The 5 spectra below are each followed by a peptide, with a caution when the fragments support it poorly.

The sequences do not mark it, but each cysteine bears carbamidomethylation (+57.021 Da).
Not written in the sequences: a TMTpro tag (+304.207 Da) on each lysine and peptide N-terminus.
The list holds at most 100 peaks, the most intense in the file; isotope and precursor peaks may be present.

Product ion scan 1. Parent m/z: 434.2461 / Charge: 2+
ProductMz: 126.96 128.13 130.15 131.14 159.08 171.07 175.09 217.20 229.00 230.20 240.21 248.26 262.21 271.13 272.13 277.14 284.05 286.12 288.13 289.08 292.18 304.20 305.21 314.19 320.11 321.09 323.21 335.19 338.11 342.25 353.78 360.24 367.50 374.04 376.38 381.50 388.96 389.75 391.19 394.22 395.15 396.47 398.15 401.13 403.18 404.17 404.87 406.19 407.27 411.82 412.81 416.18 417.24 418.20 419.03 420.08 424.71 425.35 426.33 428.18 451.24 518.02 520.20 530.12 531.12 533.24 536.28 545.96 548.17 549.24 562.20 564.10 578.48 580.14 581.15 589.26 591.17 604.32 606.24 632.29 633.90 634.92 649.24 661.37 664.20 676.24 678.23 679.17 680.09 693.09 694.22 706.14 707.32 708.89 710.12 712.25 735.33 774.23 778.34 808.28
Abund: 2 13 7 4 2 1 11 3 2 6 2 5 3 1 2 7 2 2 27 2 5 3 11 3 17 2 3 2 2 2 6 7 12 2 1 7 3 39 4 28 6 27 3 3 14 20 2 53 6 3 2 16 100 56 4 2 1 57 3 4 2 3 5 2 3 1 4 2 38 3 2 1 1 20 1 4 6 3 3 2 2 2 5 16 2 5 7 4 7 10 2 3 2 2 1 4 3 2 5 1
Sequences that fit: not identified
Observed mass: 866.478 Da

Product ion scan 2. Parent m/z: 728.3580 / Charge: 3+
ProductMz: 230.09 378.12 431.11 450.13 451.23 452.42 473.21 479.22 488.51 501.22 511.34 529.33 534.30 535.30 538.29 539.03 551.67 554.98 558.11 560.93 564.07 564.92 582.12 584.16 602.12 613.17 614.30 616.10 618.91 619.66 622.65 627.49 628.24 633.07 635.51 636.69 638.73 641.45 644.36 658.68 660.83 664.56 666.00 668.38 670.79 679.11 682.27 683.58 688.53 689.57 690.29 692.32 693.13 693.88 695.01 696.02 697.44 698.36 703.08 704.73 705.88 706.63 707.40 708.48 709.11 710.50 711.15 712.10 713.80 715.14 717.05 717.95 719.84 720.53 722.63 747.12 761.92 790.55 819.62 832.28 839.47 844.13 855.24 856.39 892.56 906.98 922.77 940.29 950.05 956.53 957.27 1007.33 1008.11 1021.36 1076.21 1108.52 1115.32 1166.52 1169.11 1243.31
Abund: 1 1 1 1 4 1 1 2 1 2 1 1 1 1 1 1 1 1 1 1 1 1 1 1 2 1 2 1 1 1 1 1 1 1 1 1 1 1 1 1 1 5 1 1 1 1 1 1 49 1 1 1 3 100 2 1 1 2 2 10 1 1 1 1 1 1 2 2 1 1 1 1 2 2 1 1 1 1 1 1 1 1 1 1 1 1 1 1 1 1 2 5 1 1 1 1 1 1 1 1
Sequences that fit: no peptide assigned
Observed mass: 2182.052 Da

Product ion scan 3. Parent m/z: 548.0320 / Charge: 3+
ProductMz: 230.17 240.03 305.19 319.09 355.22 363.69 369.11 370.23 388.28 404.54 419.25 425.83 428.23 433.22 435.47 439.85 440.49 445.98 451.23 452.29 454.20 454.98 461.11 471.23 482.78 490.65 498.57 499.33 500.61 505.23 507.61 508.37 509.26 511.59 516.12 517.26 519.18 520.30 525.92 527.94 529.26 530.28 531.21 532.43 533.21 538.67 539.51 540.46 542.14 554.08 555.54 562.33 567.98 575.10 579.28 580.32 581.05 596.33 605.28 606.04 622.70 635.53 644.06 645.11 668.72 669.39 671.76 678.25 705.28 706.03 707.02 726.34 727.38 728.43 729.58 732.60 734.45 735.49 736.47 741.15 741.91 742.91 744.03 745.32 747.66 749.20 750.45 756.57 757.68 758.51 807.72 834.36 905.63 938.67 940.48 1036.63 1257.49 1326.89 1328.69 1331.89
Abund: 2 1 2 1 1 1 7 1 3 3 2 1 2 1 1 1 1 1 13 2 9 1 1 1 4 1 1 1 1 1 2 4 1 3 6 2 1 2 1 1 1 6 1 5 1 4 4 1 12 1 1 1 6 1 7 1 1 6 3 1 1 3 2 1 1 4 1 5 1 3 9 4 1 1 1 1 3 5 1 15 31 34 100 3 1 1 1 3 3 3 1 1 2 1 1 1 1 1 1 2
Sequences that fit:
  KAVGGLGK [70%]
  KLNIGGK [20%]
The fragments do not clearly separate these candidates.
Observed mass: 1641.074 Da
What each peak is for the leading candidate: {"451.23": "y1", "452.29": "y1 iso1", "454.20": "b3^2", "482.78": "b4^2", "508.37": "y2", "509.26": "y2 iso1", "511.59": "b5^2", "542.14": "parent-H2O^3", "567.98": "b6^2", "596.33": "b7^2", "678.25": "y4", "735.49": "y5", "736.47": "y5 iso1", "905.63": "y7"}

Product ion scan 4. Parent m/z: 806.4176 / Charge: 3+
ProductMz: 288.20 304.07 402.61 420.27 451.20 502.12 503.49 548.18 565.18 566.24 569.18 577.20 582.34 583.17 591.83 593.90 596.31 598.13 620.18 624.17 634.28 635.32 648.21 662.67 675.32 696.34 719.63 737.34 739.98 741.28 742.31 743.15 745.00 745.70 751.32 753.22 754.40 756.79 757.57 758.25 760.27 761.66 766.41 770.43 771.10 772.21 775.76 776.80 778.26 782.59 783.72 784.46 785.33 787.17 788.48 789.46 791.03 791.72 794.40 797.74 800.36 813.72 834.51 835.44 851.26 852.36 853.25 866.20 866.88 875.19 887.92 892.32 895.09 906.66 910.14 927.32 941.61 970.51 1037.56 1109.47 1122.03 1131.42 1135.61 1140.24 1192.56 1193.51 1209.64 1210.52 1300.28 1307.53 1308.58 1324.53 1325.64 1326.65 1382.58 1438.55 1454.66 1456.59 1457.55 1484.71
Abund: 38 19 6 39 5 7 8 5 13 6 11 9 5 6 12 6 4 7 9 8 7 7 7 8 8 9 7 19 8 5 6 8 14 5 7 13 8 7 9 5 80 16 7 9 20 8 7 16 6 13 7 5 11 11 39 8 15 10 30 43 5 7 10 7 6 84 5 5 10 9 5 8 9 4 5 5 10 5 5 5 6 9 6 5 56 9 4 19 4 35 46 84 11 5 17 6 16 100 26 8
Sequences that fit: unidentified
Observed mass: 2416.231 Da

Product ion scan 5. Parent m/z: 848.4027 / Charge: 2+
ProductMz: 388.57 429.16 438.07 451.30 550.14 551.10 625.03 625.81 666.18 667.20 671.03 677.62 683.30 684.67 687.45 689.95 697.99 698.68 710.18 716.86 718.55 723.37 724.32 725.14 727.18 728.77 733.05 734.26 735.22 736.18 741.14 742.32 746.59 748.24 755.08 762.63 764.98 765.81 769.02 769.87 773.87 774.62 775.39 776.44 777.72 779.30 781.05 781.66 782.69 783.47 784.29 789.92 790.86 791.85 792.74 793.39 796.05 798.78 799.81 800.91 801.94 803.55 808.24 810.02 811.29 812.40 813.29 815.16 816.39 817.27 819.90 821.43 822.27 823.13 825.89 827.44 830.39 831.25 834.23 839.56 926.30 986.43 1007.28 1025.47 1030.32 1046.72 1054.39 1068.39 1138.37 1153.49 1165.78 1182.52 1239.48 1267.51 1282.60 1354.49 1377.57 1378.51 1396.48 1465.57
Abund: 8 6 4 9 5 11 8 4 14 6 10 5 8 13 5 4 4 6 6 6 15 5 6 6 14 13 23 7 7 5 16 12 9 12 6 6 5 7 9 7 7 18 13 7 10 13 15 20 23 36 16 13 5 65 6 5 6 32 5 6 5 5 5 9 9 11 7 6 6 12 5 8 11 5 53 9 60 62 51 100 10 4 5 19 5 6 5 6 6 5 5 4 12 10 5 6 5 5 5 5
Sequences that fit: none found
Observed mass: 1694.791 Da

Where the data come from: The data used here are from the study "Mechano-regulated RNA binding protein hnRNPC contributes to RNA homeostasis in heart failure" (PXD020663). Sampled organism(s): Homo sapiens. Peptides were produced with trypsin as the protease. Tandem mass spectra were obtained on Orbitrap Fusion Lumos by means of CID fragmentation. Fragments were measured at unit resolution, so match them within 0.5 m/z.